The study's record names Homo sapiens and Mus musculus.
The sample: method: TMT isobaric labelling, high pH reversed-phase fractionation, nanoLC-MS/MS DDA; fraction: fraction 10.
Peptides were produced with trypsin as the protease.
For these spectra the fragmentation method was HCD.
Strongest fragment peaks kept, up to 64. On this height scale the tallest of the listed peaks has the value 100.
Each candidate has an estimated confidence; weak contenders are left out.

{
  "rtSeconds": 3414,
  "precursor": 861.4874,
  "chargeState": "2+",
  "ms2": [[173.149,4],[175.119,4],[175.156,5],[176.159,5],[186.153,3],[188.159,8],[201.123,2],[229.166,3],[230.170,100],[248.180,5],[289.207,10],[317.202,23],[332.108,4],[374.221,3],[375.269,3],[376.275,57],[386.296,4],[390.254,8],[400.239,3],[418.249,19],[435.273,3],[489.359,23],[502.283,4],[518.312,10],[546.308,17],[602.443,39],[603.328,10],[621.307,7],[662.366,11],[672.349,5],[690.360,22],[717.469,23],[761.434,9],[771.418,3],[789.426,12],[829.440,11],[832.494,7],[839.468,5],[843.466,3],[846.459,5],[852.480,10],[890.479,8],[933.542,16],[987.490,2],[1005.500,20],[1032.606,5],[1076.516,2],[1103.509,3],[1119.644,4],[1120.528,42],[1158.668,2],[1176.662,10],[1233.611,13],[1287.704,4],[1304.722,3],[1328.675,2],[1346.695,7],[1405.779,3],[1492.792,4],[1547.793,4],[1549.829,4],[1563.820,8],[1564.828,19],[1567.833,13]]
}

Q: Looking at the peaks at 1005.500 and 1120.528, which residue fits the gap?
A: The observed gap, 115.028, agrees with the residue mass of aspartate (D), 115.027.

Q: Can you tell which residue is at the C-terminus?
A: K (lysine).

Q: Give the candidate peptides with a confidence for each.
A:
#1 [+229.1629]-STQGSVTDDLLK[+229.1629]: firm

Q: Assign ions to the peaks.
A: 376.275 is y1, 489.359 is y2, 602.443 is y3, 717.469 is y4, 832.494 is y5, 933.542 is y6, 1032.606 is y7, 1119.644 is y8, 1176.662 is y9, 1304.722 is y10, 1405.779 is y11, 317.202 is b1, 418.249 is b2, 546.308 is b3, 603.328 is b4, 690.360 is b5, 789.426 is b6, 890.479 is b7, 1005.500 is b8, 1120.528 is b9, 1233.611 is b10, 1346.695 is b11, 1287.704 is y10-17, 400.239 is b2-18, 672.349 is b5-18, 771.418 is b6-18, 987.490 is b8-18, 1103.509 is b9-17, 1328.675 is b11-18, 289.207 is a1, 390.254 is a2, 518.312 is a3, 662.366 is a5, 761.434 is a6, 852.480 is parent-18(2+), 201.123 is internal-VT, 332.108 is internal-TDD, 230.170 is cleaved tag

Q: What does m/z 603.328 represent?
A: The ion at m/z 603.328 is b4, corresponding to the first 4 residues (STQG), charge 1+.

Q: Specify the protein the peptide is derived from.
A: PR domain zinc finger protein 2 (Prdm2, A2A7B5, Mus musculus), residues 610 to 621.

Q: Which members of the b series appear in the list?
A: b1, b2, b3, b4, b5, b6, b7, b8, b9, b10 and b11.

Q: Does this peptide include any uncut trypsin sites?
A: None were missed.